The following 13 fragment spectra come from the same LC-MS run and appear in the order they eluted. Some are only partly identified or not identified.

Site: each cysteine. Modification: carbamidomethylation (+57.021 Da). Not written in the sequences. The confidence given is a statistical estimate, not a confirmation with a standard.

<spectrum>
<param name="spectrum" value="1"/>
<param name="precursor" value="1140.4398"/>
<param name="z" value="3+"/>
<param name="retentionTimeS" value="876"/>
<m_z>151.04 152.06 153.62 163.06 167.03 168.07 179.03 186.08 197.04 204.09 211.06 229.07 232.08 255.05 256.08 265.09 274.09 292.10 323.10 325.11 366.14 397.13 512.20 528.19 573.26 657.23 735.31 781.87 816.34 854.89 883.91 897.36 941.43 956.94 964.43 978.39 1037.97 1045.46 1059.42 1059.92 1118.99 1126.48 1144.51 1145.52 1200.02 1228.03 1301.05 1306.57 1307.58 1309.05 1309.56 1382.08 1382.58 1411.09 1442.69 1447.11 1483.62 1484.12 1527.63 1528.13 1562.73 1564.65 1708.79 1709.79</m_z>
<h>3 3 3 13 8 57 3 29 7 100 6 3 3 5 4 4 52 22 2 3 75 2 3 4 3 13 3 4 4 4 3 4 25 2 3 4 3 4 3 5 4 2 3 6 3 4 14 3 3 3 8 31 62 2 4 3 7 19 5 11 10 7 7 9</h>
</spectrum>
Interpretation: none found

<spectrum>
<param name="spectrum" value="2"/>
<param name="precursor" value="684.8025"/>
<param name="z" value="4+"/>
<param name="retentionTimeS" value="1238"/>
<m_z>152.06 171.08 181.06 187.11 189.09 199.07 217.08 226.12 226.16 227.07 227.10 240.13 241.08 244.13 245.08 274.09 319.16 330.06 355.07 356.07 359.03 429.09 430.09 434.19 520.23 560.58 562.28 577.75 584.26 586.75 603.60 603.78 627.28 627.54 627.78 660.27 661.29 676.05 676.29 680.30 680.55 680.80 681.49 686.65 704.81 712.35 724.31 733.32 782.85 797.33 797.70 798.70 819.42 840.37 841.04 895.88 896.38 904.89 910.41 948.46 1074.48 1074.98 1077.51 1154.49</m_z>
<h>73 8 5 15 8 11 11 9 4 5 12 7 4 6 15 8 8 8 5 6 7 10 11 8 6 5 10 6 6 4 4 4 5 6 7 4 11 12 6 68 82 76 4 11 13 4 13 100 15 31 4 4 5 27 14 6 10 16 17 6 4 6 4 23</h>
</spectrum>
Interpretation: ESEDKPEIEDVGSDEEEEKKDGDK
Assignment confidence: firm, 99%
Not ruled out: -
Fragment matches: y(3) +GDK 319.16 | y(4) +D 434.19 | y(5) +K 562.28 | y(7) +EK 819.42 | y(8) +E 948.46 | y(9) +E 1077.51 | y(10)++ +E 603.78 | y(11)++ +D 661.29 | y(12)++ +S 704.81 | y(13)++ +G 733.32 | y(14)++ +V 782.85 | y(15)++ +D 840.37 | y(15)+++ 560.58 | y(16)++ +E 904.89 | y(16)+++ 603.60 | y(19)++ +PEI 1074.48 | y(21)+++ +DK 797.70 | b(2) +ES 217.08 | b(10)++ 586.75 | y(2)-H2O 244.13 | y(13)-H2O++ 724.31 | y(16)-H2O++ 895.88 | y(16)-NH3++ 896.38 | b(2)-H2O 199.07 | b(7)-H2O 797.33 | b(8)-H2O 910.41 | b(9)-H2O++ 520.23 | b(10)-H2O 1154.49 | b(10)-H2O++ 577.75 | b(11)-H2O++ 627.28 | a(2) 189.09 | precursor-H2O++++ 680.30 | precursor-NH3++++ 680.55 | internal KP 226.16 | internal ED-H2O 227.07 | internal PE 227.10 | internal ED 245.08 | internal PEIED 584.26 | precursor-NH3++++ 13C 680.80 | y(19)++ 13C 1074.98

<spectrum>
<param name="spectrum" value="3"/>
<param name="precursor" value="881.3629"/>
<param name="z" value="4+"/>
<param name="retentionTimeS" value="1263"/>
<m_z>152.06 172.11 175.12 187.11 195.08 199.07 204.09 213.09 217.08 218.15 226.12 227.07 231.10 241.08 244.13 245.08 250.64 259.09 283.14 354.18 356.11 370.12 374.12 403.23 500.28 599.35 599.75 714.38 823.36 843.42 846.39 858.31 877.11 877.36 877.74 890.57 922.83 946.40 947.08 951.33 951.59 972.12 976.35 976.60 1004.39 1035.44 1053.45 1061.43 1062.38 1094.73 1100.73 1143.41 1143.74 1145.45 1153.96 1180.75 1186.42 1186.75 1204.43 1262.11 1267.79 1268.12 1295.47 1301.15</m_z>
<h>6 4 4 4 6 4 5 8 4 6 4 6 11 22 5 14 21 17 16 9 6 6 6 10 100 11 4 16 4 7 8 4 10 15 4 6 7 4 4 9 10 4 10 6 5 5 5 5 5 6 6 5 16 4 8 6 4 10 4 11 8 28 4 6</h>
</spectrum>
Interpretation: ELEHNAEETYGENDENTDDKNNDGEEQEVR
Assignment confidence: tentative, 60%
Not ruled out: -
Fragment matches: y(1) +R 175.12 | y(3) +EV 403.23 | y(7) 846.39 | y(16)++ 946.40 | y(20)++ 1153.96 | b(7) 823.36 | b(9) +ET 1053.45 | y(20)-NH3++ 1145.45 | b(9)-H2O 1035.44 | b(10)-H2O++ 599.75 | precursor-NH3++++ 877.11 | precursor-NH3++++ 13C 877.36

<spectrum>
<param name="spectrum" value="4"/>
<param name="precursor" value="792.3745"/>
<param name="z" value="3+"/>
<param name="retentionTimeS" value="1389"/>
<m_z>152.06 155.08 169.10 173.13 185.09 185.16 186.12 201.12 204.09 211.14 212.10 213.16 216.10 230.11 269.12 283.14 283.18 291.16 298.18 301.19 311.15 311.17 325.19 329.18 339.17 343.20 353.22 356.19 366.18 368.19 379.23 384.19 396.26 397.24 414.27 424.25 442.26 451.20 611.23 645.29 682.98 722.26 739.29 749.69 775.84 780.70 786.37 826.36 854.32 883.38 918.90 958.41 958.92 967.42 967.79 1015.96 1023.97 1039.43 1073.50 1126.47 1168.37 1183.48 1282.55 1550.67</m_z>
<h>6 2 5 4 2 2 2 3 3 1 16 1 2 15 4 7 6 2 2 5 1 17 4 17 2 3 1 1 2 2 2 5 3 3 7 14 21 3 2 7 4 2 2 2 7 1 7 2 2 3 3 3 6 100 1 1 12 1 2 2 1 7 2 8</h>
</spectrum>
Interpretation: GATVLPANTPGNVGSGKDQCCSGK
Assignment confidence: firm, 99%
Not ruled out: -
Fragment matches: y(3) +SGK 291.16 | y(4) +C 451.20 | y(5) +C 611.23 | y(6) +Q 739.29 | y(7) +D 854.32 | y(9) +GK 1039.43 | y(10) +S 1126.47 | y(11) +G 1183.48 | y(12) +V 1282.55 | y(15) +PGN 1550.67 | y(15)++ 775.84 | y(16)++ +T 826.36 | y(17)++ +N 883.38 | y(18)++ +A 918.90 | y(19)++ +P 967.42 | y(20)++ +L 1023.97 | y(21)++ +V 1073.50 | y(22)+++ +T 749.69 | b(3) +GAT 230.11 | b(4) +V 329.18 | b(5) +L 442.26 | y(2)-H2O 186.12 | y(6)-NH3 722.26 | y(19)-H2O++ 958.41 | y(19)-NH3++ 958.92 | b(3)-H2O 212.10 | b(4)-H2O 311.17 | b(5)-H2O 424.25 | a(4) 301.19 | a(5) 414.27 | precursor-H2O+++ 786.37 | internal PG 155.08 | internal PA 169.10 | internal TV-CO 173.13 | internal VL-CO 185.16 | internal TV 201.12 | internal LP 211.14 | internal VL 213.16 | internal NT 216.10 | internal PGN 269.12 | internal PAN 283.14 | internal PGNV 368.19 | internal PANT 384.19

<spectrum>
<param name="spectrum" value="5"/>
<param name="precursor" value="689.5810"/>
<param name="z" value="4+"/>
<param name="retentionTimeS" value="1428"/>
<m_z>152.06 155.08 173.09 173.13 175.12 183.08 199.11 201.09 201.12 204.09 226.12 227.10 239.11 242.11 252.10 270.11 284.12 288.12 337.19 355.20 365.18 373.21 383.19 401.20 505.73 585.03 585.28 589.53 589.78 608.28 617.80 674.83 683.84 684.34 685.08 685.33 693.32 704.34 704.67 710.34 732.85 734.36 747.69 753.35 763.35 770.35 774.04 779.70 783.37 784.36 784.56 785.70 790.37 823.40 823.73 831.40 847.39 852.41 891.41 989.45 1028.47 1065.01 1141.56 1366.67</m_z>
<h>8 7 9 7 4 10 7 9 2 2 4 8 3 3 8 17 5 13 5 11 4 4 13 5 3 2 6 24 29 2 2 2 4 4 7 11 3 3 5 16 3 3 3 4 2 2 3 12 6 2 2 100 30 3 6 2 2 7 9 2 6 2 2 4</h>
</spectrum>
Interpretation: EASLPEGPGQQGHTPQLHTPSSSQER
Assignment confidence: firm, 99%
Not ruled out: -
Fragment matches: y(1) +R 175.12 | y(6) 693.32 | y(7) +P 790.37 | y(8) +T 891.41 | y(9) +H 1028.47 | y(10) +L 1141.56 | y(12) +PQ 1366.67 | y(12)++ 683.84 | y(13)++ +T 734.36 | y(15)++ +GH 831.40 | y(20)++ 1065.01 | y(20)+++ 710.34 | y(21)+++ +E 753.35 | y(22)+++ +P 785.70 | y(23)+++ +L 823.40 | y(23)++++ 617.80 | y(24)+++ +S 852.41 | b(2) +EA 201.09 | b(3) +S 288.12 | b(4) +L 401.20 | y(9)-H2O++ 505.73 | y(12)-H2O++ 674.83 | b(2)-H2O 183.08 | b(3)-H2O 270.11 | b(4)-H2O 383.19 | a(2) 173.09 | a(4) 373.21 | precursor-H2O++++ 685.08 | precursor-NH3++++ 685.33 | internal GP 155.08 | internal SL-CO 173.13 | internal TP 199.11 | internal SL 201.12 | internal PQ 226.12 | internal PE 227.10 | internal HT 239.11 | internal PEG 284.12 | y(12)++ 13C 684.34 | y(23)+++ 13C 823.73

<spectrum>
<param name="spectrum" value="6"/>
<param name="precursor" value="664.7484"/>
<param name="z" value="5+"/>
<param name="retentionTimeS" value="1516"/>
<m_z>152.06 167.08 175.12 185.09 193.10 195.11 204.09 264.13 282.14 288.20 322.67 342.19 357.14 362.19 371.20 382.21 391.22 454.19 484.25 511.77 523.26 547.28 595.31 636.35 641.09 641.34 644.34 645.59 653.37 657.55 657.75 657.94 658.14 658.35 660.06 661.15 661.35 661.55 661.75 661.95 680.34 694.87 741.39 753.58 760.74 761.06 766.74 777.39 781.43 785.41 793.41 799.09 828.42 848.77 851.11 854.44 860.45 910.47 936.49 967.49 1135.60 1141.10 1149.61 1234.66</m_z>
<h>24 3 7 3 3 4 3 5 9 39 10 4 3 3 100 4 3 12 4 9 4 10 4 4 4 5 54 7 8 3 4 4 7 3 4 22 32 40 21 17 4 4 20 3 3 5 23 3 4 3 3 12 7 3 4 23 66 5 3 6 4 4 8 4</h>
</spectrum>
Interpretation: QGRPTLQEGPGLQQKPRPEAEPPSPPSGDLR
Assignment confidence: good, 90%
Not ruled out: -
Fragment matches: y(1) +R 175.12 | y(2) +L 288.20 | y(5) +SGD 547.28 | y(6) +P 644.34 | y(6)++ 322.67 | y(7) +P 741.39 | y(7)++ 371.20 | y(8) +S 828.42 | y(10)++ +PP 511.77 | b(3) +QGR 342.19 | b(6) +PTL 653.37 | b(7) +Q 781.43 | b(7)++ 391.22 | b(8) +E 910.47 | b(9) +G 967.49 | b(9)++ 484.25 | b(12) +PGL 1234.66 | b(21)++ 1149.61 | b(21)+++ 766.74 | b(22)+++ +P 799.09 | b(24)+++ +PS 860.45 | y(7)-H2O++ 362.19 | b(5)-NH3 523.26 | b(6)-NH3 636.35 | b(7)-H2O++ 382.21 | precursor-H2O^5 661.15 | precursor-NH3^5 661.35 | internal PS-H2O 167.08 | internal PS 185.09 | internal PP 195.11 | internal PPS-H2O 264.13 | internal PPS 282.14 | internal PSGD 357.14 | internal PPSGD 454.19 | internal PRPEAE 680.34 | precursor-NH3^5 13C 661.55 | precursor-NH3^5 13C2 661.75 | precursor-NH3^5 13C3 661.95

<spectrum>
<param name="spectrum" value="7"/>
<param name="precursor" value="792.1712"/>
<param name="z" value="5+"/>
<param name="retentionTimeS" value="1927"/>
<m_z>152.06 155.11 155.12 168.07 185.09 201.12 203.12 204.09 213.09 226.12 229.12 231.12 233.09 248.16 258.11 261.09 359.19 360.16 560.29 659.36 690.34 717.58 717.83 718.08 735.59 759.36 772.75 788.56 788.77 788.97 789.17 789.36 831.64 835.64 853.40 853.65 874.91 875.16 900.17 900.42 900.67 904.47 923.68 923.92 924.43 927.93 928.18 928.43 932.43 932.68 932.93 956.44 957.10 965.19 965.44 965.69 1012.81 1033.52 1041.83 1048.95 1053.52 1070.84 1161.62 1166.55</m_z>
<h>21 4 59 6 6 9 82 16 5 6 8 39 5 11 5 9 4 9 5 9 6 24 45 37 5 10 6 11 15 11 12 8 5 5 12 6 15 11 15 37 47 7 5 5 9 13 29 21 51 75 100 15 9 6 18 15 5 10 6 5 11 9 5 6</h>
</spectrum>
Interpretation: VMETSAQSSGDHQEQHVSVQEMQELKETLNQAETK
Assignment confidence: good, 90%
Not ruled out: -
Fragment matches: y(2) +TK 248.16 | y(6) 690.34 | y(8) +TL 904.47 | y(9) +E 1033.52 | y(18)++ 1053.52 | y(26)+++ 1012.81 | y(27)+++ +S 1041.83 | y(28)+++ +S 1070.84 | b(2) +VM 231.12 | b(3) +E 360.16 | y(3)-H2O 359.19 | a(2) 203.12 | precursor-H2O^5 788.56 | precursor-NH3^5 788.77 | precursor-NH3^5 13C 788.97 | precursor-NH3^5 13C2 789.17

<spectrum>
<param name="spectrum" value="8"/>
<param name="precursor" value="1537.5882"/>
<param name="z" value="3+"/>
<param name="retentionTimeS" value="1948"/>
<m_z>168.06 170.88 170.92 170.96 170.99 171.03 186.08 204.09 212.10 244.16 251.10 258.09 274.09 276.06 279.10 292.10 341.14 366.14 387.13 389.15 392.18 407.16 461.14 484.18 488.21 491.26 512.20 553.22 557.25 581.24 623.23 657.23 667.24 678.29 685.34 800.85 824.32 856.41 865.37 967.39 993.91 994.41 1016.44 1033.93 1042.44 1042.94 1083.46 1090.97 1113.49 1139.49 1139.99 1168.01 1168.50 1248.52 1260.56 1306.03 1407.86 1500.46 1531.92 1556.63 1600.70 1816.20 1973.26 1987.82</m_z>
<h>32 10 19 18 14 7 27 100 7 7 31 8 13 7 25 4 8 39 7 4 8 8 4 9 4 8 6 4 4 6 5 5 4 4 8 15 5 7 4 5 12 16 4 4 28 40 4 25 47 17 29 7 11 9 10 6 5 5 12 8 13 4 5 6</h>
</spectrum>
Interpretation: DYLCDGQEDCEDGSDELDCGPPPPCEPNEFPCGNGHCALK
Assignment confidence: good, 90%
Not ruled out: -
Fragment matches: y(4) 491.26 | y(6) +GH 685.34 | y(8) +GN 856.41 | y(9) +C 1016.44 | y(10) +P 1113.49 | y(10)++ 557.25 | y(11) +F 1260.56 | y(14) +PNE 1600.70 | y(14)++ 800.85 | y(15)++ +E 865.37 | y(17)++ +PC 993.91 | y(18)++ +P 1042.44 | y(19)++ +P 1090.97 | y(20)++ +P 1139.49 | y(21)++ +G 1168.01 | b(2) +DY 279.10 | b(3) +L 392.18 | b(5) +CD 667.24 | y(18)-NH3++ 1033.93 | a(2) 251.10 | precursor-NH3+++ 1531.92 | internal EPN 341.14 | internal PCE 387.13 | internal LCD 389.15 | internal CDGQ 461.14 | internal PPCE 484.18 | internal PNEF 488.21 | internal PPPCE 581.24 | internal PCGNGH 623.23 | internal PPPPCE 678.29 | y(17)++ 13C 994.41 | y(18)++ 13C 1042.94 | y(20)++ 13C 1139.99 | y(21)++ 13C 1168.50

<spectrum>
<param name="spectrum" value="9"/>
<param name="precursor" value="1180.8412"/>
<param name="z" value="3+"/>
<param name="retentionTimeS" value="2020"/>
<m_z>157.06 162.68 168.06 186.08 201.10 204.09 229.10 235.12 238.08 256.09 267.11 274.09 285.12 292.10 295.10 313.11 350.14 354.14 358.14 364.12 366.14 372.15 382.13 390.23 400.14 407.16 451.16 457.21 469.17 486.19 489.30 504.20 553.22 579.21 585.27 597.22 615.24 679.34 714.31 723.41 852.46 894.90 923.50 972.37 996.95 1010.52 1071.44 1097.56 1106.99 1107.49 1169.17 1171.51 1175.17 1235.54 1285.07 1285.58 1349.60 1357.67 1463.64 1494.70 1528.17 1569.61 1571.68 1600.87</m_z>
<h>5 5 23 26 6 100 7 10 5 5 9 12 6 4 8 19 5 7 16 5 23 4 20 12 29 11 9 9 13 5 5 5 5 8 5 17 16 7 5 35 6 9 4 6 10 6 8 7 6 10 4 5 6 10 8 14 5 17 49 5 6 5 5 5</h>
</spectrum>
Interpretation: (-17.03)-QGSGSSQPMEVQEGYGFGSGDDPYSSAEPHVSGVK
Assignment confidence: firm, 99%
Not ruled out: -
Fragment matches: y(4) 390.23 | y(5) +V 489.30 | y(7) +PH 723.41 | y(8) +E 852.46 | y(9) +A 923.50 | y(10) +S 1010.52 | y(11) +S 1097.56 | y(13) +PY 1357.67 | y(13)++ 679.34 | y(18)++ 894.90 | y(20)++ +GF 996.95 | y(22)++ +GY 1106.99 | y(23)++ +E 1171.51 | y(24)++ +Q 1235.54 | y(25)++ +V 1285.07 | y(26)++ +E 1349.60 | y(28)++ +PM 1463.64 | b(3) +(-17.03)-QGS 256.09 | b(4) +G 313.11 | b(5) +S 400.14 | b(7) +SQ 615.24 | b(10) +PME 972.37 | b(11) +V 1071.44 | b(3)-H2O 238.08 | b(4)-H2O 295.10 | b(5)-H2O 382.13 | b(6)-H2O 469.17 | b(7)-H2O 597.22 | a(4) 285.12 | a(5) 372.15 | precursor-NH3+++ 1175.17 | internal PM-CO 201.10 | internal PM 229.10 | internal PH 235.12 | internal PME 358.14 | internal PMEV 457.21 | internal PMEVQ 585.27 | internal PMEVQE 714.31 | y(22)++ 13C 1107.49 | y(25)++ 13C 1285.58

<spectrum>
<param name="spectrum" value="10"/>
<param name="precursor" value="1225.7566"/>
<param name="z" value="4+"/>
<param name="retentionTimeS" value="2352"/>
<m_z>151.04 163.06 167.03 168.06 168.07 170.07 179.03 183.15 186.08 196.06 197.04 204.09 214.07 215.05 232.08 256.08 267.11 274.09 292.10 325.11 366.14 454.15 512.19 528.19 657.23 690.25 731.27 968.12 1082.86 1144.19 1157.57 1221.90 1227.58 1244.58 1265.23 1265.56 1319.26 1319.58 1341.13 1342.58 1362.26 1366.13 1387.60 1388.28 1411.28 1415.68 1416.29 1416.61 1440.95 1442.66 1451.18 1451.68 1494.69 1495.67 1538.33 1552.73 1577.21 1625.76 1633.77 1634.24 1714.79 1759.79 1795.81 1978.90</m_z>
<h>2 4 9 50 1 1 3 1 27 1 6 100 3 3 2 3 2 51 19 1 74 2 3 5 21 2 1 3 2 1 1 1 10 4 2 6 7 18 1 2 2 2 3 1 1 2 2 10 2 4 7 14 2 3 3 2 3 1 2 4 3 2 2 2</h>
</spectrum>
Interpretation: none found

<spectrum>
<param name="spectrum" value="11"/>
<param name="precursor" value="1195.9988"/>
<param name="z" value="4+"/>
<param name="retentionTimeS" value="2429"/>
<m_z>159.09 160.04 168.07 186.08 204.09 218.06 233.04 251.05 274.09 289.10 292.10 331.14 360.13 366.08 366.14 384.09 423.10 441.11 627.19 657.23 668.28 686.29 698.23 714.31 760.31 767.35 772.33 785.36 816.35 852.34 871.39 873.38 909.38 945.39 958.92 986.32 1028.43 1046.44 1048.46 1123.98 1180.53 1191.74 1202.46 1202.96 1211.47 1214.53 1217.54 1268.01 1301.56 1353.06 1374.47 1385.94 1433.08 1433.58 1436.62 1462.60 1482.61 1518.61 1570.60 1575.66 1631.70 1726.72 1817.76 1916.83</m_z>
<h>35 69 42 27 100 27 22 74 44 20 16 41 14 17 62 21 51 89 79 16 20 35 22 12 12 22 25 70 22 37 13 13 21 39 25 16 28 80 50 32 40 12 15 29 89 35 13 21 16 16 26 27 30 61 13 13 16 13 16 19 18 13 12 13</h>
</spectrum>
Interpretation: no peptide assigned

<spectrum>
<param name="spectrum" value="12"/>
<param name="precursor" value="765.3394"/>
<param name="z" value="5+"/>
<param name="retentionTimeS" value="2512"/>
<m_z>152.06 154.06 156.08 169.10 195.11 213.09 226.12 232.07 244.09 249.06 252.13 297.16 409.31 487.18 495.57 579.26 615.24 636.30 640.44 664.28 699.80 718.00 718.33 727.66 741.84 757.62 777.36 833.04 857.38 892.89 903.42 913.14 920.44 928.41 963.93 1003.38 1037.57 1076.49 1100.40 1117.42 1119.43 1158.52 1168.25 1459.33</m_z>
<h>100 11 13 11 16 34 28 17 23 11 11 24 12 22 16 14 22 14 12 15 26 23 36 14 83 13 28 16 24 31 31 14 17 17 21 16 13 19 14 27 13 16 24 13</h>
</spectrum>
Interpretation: GDQDAGACEVNPLACLPQAAACAPDLPAFSHGGFSHN
Assignment confidence: good, 90%
Not ruled out: -
Fragment matches: y(11)++ 579.26 | y(14)++ +PDL 741.84 | y(15)++ +A 777.36 | y(16)++ +C 857.38 | y(17)++ +A 892.89 | y(18)++ +A 928.41 | y(19)++ +A 963.93 | y(21)++ +PQ 1076.49 | y(21)+++ 718.00 | b(5) 487.18 | b(7) +GA 615.24 | b(10) +CEV 1003.38 | b(11) +N 1117.42 | b(11)-NH3 1100.40 | internal DAG 244.09 | internal PQA 297.16 | y(21)+++ 13C 718.33

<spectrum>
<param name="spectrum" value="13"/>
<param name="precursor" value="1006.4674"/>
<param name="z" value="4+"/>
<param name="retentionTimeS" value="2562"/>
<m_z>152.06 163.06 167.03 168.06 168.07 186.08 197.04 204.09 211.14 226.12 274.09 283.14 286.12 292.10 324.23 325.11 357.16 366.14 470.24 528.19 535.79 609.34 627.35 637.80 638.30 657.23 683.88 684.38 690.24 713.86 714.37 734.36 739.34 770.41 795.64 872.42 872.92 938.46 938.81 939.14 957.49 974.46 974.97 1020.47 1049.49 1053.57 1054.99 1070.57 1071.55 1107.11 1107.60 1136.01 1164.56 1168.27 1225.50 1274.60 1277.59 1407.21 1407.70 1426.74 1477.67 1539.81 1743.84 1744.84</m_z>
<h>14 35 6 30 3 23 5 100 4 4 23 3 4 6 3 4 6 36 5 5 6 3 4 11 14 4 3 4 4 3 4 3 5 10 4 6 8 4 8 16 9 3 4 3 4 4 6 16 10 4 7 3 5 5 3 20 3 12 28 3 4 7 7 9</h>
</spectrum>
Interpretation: no peptide assigned

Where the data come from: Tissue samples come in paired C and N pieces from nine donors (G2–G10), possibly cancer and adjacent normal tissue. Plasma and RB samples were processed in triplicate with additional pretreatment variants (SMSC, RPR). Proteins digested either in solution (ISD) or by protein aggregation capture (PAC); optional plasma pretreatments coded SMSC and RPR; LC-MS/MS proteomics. The proteins were cleaved with trypsin. Fragmentation was done with HCD.